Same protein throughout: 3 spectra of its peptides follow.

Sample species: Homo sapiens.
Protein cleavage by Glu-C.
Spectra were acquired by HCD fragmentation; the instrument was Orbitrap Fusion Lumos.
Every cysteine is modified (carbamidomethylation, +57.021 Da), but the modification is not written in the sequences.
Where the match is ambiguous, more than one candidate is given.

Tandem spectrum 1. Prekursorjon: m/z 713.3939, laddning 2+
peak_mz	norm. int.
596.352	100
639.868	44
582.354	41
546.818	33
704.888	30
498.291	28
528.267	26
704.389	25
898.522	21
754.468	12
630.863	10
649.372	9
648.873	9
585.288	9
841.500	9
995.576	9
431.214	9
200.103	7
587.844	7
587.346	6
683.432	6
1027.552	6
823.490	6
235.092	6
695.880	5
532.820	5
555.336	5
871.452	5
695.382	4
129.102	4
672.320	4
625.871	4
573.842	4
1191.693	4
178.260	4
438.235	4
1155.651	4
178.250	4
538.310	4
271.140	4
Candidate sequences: {"AGAAKRKASGPPVSE": 0.99}
Peak assignments:
- 235.092: y(2)
- 431.214: y(4)
- 528.267: y(5)
- 585.288: y(6)
- 672.320: y(7)
- 871.452: y(9)
- 1027.552: y(10)
- 1155.651: y(11)
- 200.103: b(3)
- 271.140: b(4)
- 555.336: b(6)
- 683.432: b(7)
- 754.468: b(8)
- 841.500: b(9)
- 898.522: b(10)
- 995.576: b(11)
- 498.291: b(11)^2
- 546.818: b(12)^2
- 1191.693: b(13)
- 596.352: b(13)^2
- 639.868: b(14)^2
- 538.310: b(6)-NH3
- 823.490: b(9)-H2O
- 587.346: b(13)-H2O^2
- 587.844: b(13)-NH3^2
- 630.863: b(14)-H2O^2
- 704.389: parent-H2O^2
- 704.888: parent-H2O^2 M+1

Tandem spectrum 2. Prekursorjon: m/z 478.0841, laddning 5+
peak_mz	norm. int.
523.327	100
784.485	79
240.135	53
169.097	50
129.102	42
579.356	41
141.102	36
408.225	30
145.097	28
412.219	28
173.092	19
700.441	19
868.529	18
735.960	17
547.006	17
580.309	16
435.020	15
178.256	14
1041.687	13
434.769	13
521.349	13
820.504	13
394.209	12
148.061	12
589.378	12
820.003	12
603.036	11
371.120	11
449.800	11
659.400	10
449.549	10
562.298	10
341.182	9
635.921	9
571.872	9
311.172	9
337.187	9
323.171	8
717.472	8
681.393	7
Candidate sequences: {"TAPAAPAAPAPAEKTPVKKKARKS": 0.99}
Peak assignments:
- 589.378: y(5)
- 717.472: y(6)
- 1041.687: y(9)
- 521.349: y(9)^2
- 571.872: y(10)^2
- 635.921: y(11)^2
- 700.441: y(12)^2
- 735.960: y(13)^2
- 784.485: y(14)^2
- 523.327: y(14)^3
- 820.003: y(15)^2
- 547.006: y(15)^3
- 868.529: y(16)^2
- 579.356: y(16)^3
- 603.036: y(17)^3
- 173.092: b(2)
- 341.182: b(4)
- 412.219: b(5)
- 580.309: b(7)
- 323.171: b(4)-H2O
- 394.209: b(5)-H2O
- 562.298: b(7)-H2O
- 145.097: a(2)
- 141.102: AP-CO internal
- 169.097: AP internal
- 240.135: APA internal
- 311.172: APAA internal
- 337.187: PAAP internal
- 408.225: PAAPA internal
- 820.504: y(15)^2 M+1

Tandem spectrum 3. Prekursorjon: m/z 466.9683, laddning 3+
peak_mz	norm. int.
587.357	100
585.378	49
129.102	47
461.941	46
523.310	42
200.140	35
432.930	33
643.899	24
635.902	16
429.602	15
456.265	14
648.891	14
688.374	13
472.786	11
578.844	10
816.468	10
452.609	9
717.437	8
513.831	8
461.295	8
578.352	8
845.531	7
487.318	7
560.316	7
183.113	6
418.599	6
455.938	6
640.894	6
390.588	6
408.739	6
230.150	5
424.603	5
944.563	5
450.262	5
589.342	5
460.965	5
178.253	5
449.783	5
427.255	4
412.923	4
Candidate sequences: {"KTPVKKKARKSAG": 0.99}
Peak assignments:
- 589.342: y(6)
- 717.437: y(7)
- 845.531: y(8)
- 487.318: y(9)^2
- 585.378: y(11)^2
- 390.588: y(11)^3
- 635.902: y(12)^2
- 230.150: b(2)
- 460.965: parent-H2O^3
- 461.295: parent-NH3^3

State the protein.
Histone H1.4 (H1-4, P10412).

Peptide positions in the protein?
TAPAAPAAPAPAEKTPVKKKARKS (4-27), KTPVKKKARKSAG (17-29), AGAAKRKASGPPVSE (28-42).

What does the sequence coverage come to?
39 out of 219 residues (18%).